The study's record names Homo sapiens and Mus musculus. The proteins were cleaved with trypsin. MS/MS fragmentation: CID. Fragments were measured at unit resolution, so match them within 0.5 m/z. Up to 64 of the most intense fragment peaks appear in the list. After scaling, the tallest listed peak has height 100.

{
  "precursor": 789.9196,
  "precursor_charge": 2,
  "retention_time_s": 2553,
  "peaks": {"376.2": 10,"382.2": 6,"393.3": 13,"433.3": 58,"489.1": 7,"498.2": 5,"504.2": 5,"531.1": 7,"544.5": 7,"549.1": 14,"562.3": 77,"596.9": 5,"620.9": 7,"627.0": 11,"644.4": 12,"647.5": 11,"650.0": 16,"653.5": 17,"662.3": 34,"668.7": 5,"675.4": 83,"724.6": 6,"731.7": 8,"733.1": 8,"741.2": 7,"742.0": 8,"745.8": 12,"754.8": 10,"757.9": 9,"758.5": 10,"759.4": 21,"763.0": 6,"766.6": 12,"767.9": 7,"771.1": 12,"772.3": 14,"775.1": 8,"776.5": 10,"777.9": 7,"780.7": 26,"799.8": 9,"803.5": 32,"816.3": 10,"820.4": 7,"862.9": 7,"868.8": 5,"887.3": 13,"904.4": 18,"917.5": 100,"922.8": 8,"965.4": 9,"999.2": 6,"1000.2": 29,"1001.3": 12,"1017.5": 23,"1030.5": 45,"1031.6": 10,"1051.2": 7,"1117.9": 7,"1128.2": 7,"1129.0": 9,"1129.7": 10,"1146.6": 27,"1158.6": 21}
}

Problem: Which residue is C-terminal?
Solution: Residue: lysine (K).

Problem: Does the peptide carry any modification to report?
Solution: Yes. Reportable: a TMT 6/10/11-plex tag on K12.

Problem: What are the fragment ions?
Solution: y1 376.2, y2 433.3, y3 562.3, y4 675.4, y5 803.5, y6 917.5, y7 1030.5, y8 1158.6, y9^2 653.5, b5 549.1, b6 662.3, b7 776.5, b8 904.4, b9 1017.5, b10 1146.6, b6-H2O or y9-H2O^2 644.4, y7 M+1 1031.6

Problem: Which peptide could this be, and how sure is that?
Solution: GTDFQLNQLEGK(+229.16) (99%)

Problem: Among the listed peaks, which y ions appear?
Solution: y1, y2, y3, y4, y5, y6, y7, y8 and y9.